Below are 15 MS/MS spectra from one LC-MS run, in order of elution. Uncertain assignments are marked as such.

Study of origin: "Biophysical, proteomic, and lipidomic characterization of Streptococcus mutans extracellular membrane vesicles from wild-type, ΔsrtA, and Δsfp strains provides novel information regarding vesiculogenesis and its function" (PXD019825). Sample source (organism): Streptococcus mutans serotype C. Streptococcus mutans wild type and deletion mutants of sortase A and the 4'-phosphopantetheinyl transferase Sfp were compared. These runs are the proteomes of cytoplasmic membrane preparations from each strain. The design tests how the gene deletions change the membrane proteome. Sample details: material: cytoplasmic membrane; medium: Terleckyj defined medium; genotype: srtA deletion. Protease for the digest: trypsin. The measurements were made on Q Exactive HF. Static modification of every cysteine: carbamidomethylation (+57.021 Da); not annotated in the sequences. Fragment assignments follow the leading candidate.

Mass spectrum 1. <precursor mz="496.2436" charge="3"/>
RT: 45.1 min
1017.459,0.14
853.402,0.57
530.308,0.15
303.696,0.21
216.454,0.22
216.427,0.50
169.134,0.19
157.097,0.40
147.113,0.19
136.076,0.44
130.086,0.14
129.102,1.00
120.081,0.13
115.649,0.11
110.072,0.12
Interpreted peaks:
  110.072 H immonium
  120.081 F immonium
  129.102 a2
  130.086 y1-NH3
  136.076 Y immonium
  147.113 y1
  157.097 b2
  530.308 y4
  853.402 y6
Possible identities: {"VGVNTYCYHFVK": 0.90}
Mods: only the fixed ones
Bonds covered: 4 of 11
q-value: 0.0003
Protein: DUF4391 domain-containing protein (IGS65_002690, A0AAX1K4G0)
Residues: 186-197

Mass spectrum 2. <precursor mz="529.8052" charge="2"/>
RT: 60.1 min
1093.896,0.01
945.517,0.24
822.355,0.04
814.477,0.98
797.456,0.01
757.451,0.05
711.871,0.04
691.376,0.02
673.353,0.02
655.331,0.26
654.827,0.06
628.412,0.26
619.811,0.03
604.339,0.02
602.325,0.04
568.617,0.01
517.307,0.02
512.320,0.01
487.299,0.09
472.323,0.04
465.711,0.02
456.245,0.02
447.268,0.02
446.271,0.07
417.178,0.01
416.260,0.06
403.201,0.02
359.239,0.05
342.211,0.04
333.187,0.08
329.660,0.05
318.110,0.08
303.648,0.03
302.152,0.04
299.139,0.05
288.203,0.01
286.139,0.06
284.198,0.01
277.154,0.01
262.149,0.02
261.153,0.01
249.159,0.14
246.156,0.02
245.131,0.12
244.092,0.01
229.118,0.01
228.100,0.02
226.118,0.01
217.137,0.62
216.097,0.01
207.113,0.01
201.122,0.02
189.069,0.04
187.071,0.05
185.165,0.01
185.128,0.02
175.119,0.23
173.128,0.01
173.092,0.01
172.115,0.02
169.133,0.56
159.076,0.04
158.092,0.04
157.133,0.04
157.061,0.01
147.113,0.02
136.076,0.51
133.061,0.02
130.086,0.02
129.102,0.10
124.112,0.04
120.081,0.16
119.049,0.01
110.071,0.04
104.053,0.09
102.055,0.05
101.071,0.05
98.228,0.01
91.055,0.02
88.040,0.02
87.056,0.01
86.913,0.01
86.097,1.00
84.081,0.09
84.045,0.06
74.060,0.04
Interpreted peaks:
  84.045 E-H2O immonium
  86.097 L/I immonium
  102.055 E immonium
  104.053 M immonium
  157.133 LA-CO internal
  158.092 y1-NH3
  159.076 GE-CO internal
  175.119 y1
  185.128 LA internal
  187.071 GE internal
  189.069 MG internal
  201.122 EV-CO internal
  217.137 a2
  229.118 EV internal
  245.131 b2
  246.156 y2
  284.198 GIL internal
  286.139 GEV internal
  302.152 b3
  318.110 MGE internal
  342.211 y3-NH3
  359.239 y3
  417.178 MGEV internal
  472.323 y4
  512.320 y5-NH3
  628.412 y6
  757.451 y7
  797.456 y8-NH3
  814.477 y8
  945.517 y9
Possible identities: {"IMGEVGILAR": 0.99}
Mods: none
Bonds covered: 8 of 9
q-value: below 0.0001
Protein: ATP-grasp domain-containing protein (IGS65_001745, A0AAX1K3A0)
Residues: 365-374

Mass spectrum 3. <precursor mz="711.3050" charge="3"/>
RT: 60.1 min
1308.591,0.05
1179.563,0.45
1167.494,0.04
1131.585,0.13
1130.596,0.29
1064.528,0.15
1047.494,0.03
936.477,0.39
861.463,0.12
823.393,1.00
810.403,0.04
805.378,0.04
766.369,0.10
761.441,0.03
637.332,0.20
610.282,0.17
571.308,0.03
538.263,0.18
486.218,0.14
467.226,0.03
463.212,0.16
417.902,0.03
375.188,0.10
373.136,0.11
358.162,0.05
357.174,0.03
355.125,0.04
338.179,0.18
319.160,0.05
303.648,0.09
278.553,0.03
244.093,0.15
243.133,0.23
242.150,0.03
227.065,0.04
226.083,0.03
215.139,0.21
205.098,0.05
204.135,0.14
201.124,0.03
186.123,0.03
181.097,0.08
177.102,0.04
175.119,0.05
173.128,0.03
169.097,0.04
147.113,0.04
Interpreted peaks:
  147.113 y1
  177.102 a2
  186.123 y2-H2O
  204.135 y2
  205.098 b2
  319.160 y3
  463.212 y5
  610.282 y6
  810.403 y8
Possible identities: {"FGINGSGMHCNM[+15.9949]SLFGSDGK": 0.60, "FGINGSGM[+15.9949]HCNMSLFGSDGK": 0.30}
The fragments leave the site open.
Protein: Glutamine synthetase (glnA, A0AAX1K149)
Residues: 238-257
Likely also present: IEDQLGEVAEYR (2+, m/z 711.35): y1 175.119, b2 243.133, b3 358.162, y3 467.226, b4 486.218, y4 538.263, y5 637.332, y6 766.369, y7 823.393, y8 936.477, y10 1179.563

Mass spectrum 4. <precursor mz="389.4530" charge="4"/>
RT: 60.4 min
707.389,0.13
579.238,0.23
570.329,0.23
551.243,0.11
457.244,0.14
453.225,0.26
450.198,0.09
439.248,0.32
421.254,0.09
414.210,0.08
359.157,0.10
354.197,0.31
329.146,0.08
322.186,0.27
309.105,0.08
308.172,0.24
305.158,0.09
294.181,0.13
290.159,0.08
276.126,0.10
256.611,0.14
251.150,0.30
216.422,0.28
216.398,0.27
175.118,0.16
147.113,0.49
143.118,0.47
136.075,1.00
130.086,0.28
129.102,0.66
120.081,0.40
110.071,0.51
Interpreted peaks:
  110.071 H immonium
  120.081 F immonium
  129.102 y1-H2O
  130.086 y1-NH3
  136.075 Y immonium
  147.113 y1
  251.150 IH internal
  294.181 y2
  308.172 GIH internal
  354.197 y5++
  359.157 b3
  414.210 HIY internal
  421.254 GIHI internal
  439.248 y7++
  457.244 y3
  551.243 a5
  570.329 y4
  579.238 b5
  707.389 y5
Possible identities: {"DKDGYVGIHIYFK": 0.99}
Mods: none
Bonds covered: 8 of 12
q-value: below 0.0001
Protein: GTP pyrophosphokinase (IGS65_002275, A0AAX1K3H9)
Residues: 139-151

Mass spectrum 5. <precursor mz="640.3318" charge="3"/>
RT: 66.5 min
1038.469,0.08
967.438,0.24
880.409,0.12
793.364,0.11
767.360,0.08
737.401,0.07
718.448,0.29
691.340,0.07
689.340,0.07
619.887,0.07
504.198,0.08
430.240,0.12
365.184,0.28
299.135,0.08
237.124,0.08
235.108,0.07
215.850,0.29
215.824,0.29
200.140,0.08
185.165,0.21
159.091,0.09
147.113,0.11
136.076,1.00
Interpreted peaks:
  136.076 Y immonium
  147.113 y1
  235.108 YA internal
  365.184 y3
  718.448 b6
  793.364 y7
  880.409 y8
  967.438 y9
  1038.469 y10
Possible identities: {"KVLITYYASSDDVVSMK": 0.90}
Mods: none
Bonds covered: 7 of 16
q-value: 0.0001
Protein: HlyD family efflux transporter periplasmic adaptor subunit (IGS65_006445, A0AAX1K0S8)
Residues: 198-214

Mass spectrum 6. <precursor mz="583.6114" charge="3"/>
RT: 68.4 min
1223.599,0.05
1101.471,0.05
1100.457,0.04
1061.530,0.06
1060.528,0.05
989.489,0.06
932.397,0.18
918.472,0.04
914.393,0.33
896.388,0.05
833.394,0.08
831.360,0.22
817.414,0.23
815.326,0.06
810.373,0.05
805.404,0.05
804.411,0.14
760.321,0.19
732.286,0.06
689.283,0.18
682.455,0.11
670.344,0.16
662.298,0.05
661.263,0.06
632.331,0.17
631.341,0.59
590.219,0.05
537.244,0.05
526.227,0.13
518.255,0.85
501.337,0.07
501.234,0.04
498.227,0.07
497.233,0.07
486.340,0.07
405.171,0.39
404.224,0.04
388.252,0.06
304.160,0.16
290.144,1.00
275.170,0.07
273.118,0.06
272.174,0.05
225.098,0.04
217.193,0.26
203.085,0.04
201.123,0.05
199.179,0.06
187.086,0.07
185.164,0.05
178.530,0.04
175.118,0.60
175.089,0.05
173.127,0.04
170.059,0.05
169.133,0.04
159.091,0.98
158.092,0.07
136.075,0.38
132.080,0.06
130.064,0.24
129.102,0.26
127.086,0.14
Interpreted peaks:
  136.075 Y immonium
  158.092 y1-NH3
  159.091 W immonium
  175.118 y1
  225.098 SH internal
  273.118 y2-NH3
  290.144 y2
  405.171 y3
  498.227 a5
  501.234 y4-NH3
  518.255 y4
  526.227 b5
  631.341 y5
  689.283 b6
  760.321 b7
  817.414 y6
  831.360 b8
  914.393 b9-H2O
  918.472 y7
  932.397 b9
  989.489 y8
  1060.528 y9
  1061.530 y9 isotope
  1100.457 b10-H2O
  1223.599 y10
Possible identities: {"VSDSHYAATWLLDDR": 0.99}
Mods: none
Bonds covered: 10 of 14
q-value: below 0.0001
Protein: ABC transporter ATP-binding protein (IGS65_006535, A0AAX1K1R1)
Residues: 309-323

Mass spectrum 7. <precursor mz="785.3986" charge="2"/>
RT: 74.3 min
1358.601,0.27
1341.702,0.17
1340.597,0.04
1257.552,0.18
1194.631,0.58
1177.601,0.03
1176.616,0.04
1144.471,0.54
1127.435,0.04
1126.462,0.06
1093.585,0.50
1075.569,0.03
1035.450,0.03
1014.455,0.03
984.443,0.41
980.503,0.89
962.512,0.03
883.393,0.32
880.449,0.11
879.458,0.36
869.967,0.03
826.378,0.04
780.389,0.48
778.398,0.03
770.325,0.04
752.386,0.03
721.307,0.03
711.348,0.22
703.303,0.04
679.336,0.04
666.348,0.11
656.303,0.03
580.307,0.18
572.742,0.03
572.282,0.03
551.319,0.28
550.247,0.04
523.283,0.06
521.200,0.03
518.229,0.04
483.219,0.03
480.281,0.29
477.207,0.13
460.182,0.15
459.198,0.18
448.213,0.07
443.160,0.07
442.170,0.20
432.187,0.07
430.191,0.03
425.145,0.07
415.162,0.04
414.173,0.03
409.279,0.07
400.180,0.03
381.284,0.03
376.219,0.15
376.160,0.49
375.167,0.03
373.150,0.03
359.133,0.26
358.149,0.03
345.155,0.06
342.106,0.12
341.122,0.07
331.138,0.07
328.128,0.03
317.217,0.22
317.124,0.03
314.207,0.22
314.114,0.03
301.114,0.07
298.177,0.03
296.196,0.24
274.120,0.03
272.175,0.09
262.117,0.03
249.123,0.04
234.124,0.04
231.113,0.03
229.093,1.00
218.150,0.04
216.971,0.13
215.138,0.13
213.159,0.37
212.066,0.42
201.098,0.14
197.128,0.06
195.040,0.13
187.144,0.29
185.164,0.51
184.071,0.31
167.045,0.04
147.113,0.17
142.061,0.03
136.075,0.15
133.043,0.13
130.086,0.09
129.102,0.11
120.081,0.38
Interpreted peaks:
  120.081 F immonium
  129.102 y1-H2O
  130.086 y1-NH3
  136.075 Y immonium
  147.113 y1
  187.144 TL-CO internal
  197.128 TL-H2O internal
  201.098 a2
  212.066 b2-NH3
  215.138 TL internal
  229.093 b2
  231.113 FT-H2O internal
  234.124 NF-CO internal
  249.123 FT internal
  262.117 NF internal
  301.114 NDA internal
  317.217 y3
  358.149 b3-H2O
  359.133 b3-NH3
  376.160 b3
  400.180 VNDA internal
  430.191 TVND internal
  459.198 b4-H2O
  460.182 b4-NH3
  477.207 b4
  480.281 y4
  551.319 y5
  572.282 b5-H2O
  666.348 y6
  780.389 y7
  879.458 y8
  980.503 y9
  1075.569 y10-H2O
  1093.585 y10
  1176.616 y11-H2O
  1177.601 y11-NH3
  1194.631 y11
  1341.702 y12
Possible identities: {"NNFTLTVNDAYGIK": 0.99}
Mods: none
Bonds covered: 11 of 13
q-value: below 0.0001
Likely also present: VITLCTGDMGFSAAK (2+, m/z 785.88): b2 213.159, y2 218.150, b3 314.207, y4 376.219, y5 523.283, y6 580.307, y7 711.348, y8 826.378, y9 883.393, y10 984.443, y11 1144.471, y12 1257.552, y13 1358.601

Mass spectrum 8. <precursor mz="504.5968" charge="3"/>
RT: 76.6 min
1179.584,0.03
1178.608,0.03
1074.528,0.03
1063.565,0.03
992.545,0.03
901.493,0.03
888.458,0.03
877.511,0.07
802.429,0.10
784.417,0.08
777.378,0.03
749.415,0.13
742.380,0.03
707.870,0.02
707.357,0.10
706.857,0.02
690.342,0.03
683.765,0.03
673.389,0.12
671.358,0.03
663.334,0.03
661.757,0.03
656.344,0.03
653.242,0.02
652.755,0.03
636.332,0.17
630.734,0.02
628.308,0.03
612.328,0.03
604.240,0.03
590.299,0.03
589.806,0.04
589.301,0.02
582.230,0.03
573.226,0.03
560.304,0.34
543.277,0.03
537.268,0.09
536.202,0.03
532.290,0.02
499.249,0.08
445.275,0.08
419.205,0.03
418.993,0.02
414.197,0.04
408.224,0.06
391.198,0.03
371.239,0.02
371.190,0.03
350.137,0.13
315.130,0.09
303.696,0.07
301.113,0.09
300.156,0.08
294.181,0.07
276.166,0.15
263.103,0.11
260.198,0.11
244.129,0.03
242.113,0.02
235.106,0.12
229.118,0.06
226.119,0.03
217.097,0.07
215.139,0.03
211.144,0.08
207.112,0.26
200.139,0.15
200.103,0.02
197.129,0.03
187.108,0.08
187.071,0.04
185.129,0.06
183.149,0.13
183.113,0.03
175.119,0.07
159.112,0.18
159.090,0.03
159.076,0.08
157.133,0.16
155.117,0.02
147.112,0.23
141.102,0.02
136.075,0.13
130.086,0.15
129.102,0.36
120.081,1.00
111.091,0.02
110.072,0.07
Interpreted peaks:
  120.081 F immonium
  129.102 y1-H2O
  130.086 y1-NH3
  147.112 y1
  159.112 a2
  187.108 b2
  294.181 y2
  350.137 SFD internal
  391.198 y3-NH3
  408.224 y3
  532.290 y9++
  537.268 y4
  589.806 y10++
  636.332 y5
  663.334 y11++
  706.857 y12++
  749.415 y6
  877.511 y7
  992.545 y8
  1063.565 y9
  1178.608 y10
Possible identities: {"VSFDADKLVENFK": 0.99}
Mods: none
Bonds covered: 12 of 12
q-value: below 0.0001
Protein: Large ribosomal subunit protein uL1 (rplA, Q8DSY0)
Residues: 178-190
Likely also present: ALDAQLVEIDGQLK (3+, m/z 504.95): b2 185.129, y2 260.198, b3 300.156, b4 371.190, y4 445.275, b5 499.249, y5 560.304, y6 673.389, y7 802.429, y8 901.493

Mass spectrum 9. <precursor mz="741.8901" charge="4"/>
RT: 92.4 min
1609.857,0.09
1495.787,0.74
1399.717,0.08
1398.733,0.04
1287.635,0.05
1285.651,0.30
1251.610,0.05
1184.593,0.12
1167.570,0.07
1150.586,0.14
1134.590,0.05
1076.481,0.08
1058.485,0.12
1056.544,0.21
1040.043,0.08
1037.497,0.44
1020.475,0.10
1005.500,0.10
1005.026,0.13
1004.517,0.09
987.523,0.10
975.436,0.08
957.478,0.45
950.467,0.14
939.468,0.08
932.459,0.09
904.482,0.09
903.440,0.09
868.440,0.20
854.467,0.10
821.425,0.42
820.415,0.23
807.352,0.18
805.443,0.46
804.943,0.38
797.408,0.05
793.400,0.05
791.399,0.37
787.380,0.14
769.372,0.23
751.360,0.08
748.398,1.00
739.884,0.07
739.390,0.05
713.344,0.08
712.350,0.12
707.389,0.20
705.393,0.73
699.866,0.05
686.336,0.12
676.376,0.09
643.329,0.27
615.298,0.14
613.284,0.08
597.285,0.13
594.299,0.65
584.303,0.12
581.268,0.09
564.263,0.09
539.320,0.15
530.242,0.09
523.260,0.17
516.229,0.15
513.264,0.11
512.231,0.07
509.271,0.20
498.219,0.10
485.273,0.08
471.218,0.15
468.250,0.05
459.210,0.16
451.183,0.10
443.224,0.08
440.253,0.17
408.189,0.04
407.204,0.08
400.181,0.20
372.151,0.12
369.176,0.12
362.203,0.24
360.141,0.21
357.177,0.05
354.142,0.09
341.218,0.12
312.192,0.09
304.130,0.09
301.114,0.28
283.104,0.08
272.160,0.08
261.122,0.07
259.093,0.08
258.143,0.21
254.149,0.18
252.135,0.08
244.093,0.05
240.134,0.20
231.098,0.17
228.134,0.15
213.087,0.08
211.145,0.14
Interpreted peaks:
  211.145 LP internal
  213.087 DP internal
  228.134 QV internal
  231.098 TE internal
  240.134 b3-H2O
  244.093 ADG internal
  254.149 VAT-H2O internal
  258.143 b3
  259.093 EE internal
  272.160 VAT internal
  301.114 DGQ internal
  312.192 PIT internal
  341.218 QVL internal
  360.141 TEE internal
  362.203 y3
  369.176 b4-H2O
  372.151 ADGQ internal
  400.181 DGQV internal
  459.210 VTEE internal
  498.219 b5-H2O
  509.271 y4
  516.229 b5
  539.320 PITQV internal
  597.285 b6-H2O
  615.298 b6
  643.329 y11++
  676.376 PITQVH internal
  686.336 b7
  699.866 y12++
  705.393 y6
  739.390 y13-H2O++
  739.884 y13-NH3++
  748.398 y13++
  769.372 b8-H2O
  787.380 b8
  804.943 y14++
  805.443 y14++ isotope
  820.415 y7
  854.467 y15++
  868.440 b9-H2O
  939.468 b10-H2O
  957.478 b10
  1004.517 y18++
  1005.026 y18++ isotope
  1040.043 y19++
  1056.544 y9
  1167.570 y10-NH3
  1184.593 y10
  1285.651 y11
  1398.733 y12
  1495.787 y13
Possible identities: {"GVTEEVATVADGQVLPITQVHDPVFSQK": 0.99}
Mods: none
Bonds covered: 18 of 27
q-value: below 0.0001
Likely also present: YSAEIQDPATLSENIANAYR (3+, m/z 742.69): b4 451.183, y4 523.260, b5 564.263, y5 594.299, b7 807.352, y7 821.425, y8 950.467, b9 975.436, y9 1037.497, b10 1076.481, y10 1150.586

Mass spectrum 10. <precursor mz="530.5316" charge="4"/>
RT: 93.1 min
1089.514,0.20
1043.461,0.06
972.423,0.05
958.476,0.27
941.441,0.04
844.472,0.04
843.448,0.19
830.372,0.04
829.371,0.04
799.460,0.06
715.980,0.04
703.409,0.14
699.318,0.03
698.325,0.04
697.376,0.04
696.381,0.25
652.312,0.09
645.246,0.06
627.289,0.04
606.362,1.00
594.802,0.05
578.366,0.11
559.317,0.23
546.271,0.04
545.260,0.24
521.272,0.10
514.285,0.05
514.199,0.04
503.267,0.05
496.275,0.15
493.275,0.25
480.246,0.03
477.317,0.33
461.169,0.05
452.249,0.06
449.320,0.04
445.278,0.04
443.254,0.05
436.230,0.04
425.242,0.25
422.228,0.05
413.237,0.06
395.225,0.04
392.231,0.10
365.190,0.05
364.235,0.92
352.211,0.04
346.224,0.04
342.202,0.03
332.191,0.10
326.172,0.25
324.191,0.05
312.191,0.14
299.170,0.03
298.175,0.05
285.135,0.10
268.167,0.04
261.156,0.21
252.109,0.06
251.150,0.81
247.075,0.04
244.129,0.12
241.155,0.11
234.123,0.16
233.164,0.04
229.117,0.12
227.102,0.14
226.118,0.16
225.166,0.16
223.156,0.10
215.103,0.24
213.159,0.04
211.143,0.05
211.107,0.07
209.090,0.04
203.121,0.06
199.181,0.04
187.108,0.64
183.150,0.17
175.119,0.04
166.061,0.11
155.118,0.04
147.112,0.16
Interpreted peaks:
  147.112 y1
  183.150 PL-CO internal
  187.108 DV-CO internal
  209.090 EP-H2O internal
  211.143 PL internal
  215.103 DV internal
  223.156 a2
  227.102 EP internal
  229.117 LD internal
  244.129 y2-NH3
  247.075 MD internal
  251.150 b2
  252.109 HN internal
  261.156 y2
  285.135 FH internal
  299.170 NLA internal
  326.172 PLD internal
  332.191 y3
  346.224 b3-H2O
  352.211 b6++
  364.235 b3
  422.228 y7++
  425.242 PLDV internal
  436.230 HNLA internal
  445.278 y4
  449.320 a4
  461.169 DVMD internal
  477.317 b4
  493.275 HLIE internal
  545.260 y9++
  559.317 y5
  578.366 a5
  594.802 y10++
  606.362 b5
  652.312 y11++
  696.381 y6
  703.409 b6
  843.448 y7
  941.441 y8-NH3
  958.476 y8
  1089.514 y9
Possible identities: {"IHLIEPLDVMDFHNLANK": 0.99}
Mods: none
Bonds covered: 16 of 17
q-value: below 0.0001
Protein: UDP-N-acetylglucosamine 2-epimerase (non-hydrolyzing) (wecB, A0AAX1K319)
Residues: 261-278

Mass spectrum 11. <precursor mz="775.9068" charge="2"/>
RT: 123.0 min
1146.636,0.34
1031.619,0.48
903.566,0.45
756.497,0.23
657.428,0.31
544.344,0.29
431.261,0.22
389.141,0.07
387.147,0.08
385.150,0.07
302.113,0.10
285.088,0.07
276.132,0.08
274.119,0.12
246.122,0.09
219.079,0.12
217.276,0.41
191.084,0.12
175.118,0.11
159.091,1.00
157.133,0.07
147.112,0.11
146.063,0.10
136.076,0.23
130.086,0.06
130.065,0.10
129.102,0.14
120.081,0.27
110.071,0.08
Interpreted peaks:
  120.081 F immonium
  129.102 y1-H2O
  130.086 y1-NH3
  147.112 y1
  159.091 W immonium
  191.084 a2
  219.079 b2
  246.122 SW-CO internal
  274.119 SW internal
  276.132 GAF internal
  302.113 WD internal
  387.147 b3-H2O
  431.261 y4
  544.344 y5
  657.428 y6
  756.497 y7
  903.566 y8
  1031.619 y10
Possible identities: {"MSWDGAFVILNGLK": 0.99}
Mods: none
Bonds covered: 8 of 13
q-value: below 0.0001
Protein: RIP metalloprotease (IGS65_009450, A0AAX1K2A9)
Residues: 301-314

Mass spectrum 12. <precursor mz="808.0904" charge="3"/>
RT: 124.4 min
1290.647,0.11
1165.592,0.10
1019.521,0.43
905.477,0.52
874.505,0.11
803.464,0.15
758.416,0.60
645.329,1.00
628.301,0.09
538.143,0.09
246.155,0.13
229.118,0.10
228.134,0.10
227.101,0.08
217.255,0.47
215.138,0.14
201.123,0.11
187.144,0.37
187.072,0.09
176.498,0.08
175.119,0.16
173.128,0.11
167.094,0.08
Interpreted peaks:
  175.119 y1
  187.072 AD internal
  187.144 TL-CO internal
  201.123 VE-CO internal
  215.138 TL internal
  228.134 LN internal
  229.118 VE internal
  246.155 y2
  628.301 y6-NH3
  645.329 y6
  758.416 y7
  803.464 b7
  874.505 b8
  905.477 y8
  1019.521 y9
  1290.647 b12
Possible identities: {"KETFALLAADETLNFIGNVEAR": 0.90}
Mods: none
Bonds covered: 9 of 21
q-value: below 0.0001
Protein: Phosphate acyltransferase (plsX, Q8DWL9)
Residues: 190-211

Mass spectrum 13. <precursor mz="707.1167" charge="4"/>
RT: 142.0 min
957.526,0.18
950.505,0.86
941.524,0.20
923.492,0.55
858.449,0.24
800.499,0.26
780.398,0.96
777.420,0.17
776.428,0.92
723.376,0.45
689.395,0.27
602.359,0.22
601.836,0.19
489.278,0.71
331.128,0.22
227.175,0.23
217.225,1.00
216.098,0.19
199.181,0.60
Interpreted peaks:
  199.181 a2
  216.098 TN internal
  227.175 b2
  489.278 y4
  602.359 y5
  689.395 y6
  776.428 y7
  923.492 y8
  941.524 b9
Possible identities: {"LIVDTLTNAYVLLDNEDFSSLTNVR": 0.90}
Mods: none
Bonds covered: 7 of 24
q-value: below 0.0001
Protein: DNA repair protein RecN (recN, Q8DVB0)
Residues: 224-248

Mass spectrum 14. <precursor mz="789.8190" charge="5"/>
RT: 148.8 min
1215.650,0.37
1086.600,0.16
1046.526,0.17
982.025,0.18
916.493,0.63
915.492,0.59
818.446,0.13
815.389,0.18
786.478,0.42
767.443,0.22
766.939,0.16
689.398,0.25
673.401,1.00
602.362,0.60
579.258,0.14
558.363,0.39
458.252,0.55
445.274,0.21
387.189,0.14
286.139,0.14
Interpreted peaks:
  602.362 y5
  673.401 y6
  766.939 b15++
  767.443 b15++ isotope
  786.478 y7
  1086.600 y10
  1215.650 y11
Possible identities: {"DKLGSPLARPIVDGLVSDQLTYFLMENGELASNLIR": 0.60}
Likely also present: AVDTLGEEAAAVFDAHLMVLADPEMIGQIK (4+, m/z 789.39): b3 286.139, b4 387.189, y5 558.363, y6 689.398, y7 818.446

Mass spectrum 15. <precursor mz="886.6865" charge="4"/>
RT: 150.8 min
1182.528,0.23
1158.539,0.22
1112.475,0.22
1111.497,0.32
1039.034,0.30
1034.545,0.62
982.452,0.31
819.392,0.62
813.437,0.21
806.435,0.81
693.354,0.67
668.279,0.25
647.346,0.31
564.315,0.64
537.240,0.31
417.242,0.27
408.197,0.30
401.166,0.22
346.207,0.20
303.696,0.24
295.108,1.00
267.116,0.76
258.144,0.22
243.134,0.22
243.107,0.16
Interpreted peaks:
  243.107 NQ internal
  243.134 IE internal
  258.144 y2-NH3
  267.116 a2
  295.108 b2
  346.207 y3
  408.197 b3
  417.242 y4
  537.240 b4
  564.315 y5
  668.279 b5
  693.354 y6
  806.435 y7
  1034.545 y9
  1039.034 y18++
Possible identities: {"MYIEMIDETNQVSEEIKNQTLDILEFAAQK": 0.90}
Mods: none
Bonds covered: 11 of 29
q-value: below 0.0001
Protein: Endoribonuclease YbeY (ybeY, Q8DSY7)
Residues: 1-30